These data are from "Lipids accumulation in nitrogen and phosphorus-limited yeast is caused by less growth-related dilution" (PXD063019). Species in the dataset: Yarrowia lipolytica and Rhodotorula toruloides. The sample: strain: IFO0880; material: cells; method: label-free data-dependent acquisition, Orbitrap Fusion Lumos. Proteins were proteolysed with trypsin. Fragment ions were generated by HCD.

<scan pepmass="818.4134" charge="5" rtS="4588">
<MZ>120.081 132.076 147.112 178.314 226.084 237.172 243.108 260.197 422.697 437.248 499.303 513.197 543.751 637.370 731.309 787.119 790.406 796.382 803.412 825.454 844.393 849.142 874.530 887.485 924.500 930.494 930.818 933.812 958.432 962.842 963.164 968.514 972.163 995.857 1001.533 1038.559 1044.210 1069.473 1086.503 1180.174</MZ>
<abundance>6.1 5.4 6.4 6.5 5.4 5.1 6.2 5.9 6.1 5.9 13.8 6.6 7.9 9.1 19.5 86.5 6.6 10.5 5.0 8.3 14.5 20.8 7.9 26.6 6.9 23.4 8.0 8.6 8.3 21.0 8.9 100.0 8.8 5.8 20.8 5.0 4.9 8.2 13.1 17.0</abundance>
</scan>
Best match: APGGDDAFLNQVNEDADPSQLADARHLVIRGENASAILK
Confidence in the match: fairly high
Alternatives: none close
Mods: none; Error: -1.3 ppm; Intensity explained: 71%; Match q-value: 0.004; Precursor neutral mass: 4087.031 Da
Annotated peaks:
  120.081 imm. F
  147.112 y1
  260.197 y2
  513.197 b6
  731.309 b8
  787.119 y22^3+
  825.454 y23^3+
  844.393 b9
  849.142 y24^3+
  874.530 y16^2+
  887.485 y25^3+
  930.494 y26^3+
  958.432 b10
  968.514 y27^3+
  1001.533 y28^3+
  1044.210 y29^3+
  1069.473 b11-17
  1086.503 b11
  1180.174 y22^2+